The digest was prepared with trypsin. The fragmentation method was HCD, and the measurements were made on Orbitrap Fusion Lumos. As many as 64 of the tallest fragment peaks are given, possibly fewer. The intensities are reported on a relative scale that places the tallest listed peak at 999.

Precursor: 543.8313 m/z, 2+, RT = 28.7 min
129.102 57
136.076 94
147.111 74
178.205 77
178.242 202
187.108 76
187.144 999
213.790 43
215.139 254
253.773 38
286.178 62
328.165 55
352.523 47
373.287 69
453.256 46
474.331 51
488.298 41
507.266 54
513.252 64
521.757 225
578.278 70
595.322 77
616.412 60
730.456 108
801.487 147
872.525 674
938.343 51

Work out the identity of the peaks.
147.111 -> y(1), 373.287 -> y(3), 474.331 -> y(4), 616.412 -> y(6), 730.456 -> y(7), 801.487 -> y(8), 872.525 -> y(9), 215.139 -> b(2), 286.178 -> b(3), 129.102 -> y(1)-18, 453.256 -> b(5)-18, 595.322 -> b(7)-18, 187.144 -> a(2), 328.165 -> int(AANA)

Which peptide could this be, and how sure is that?
TIAANAATIIK 0.99

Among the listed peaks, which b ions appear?
b2 and b3.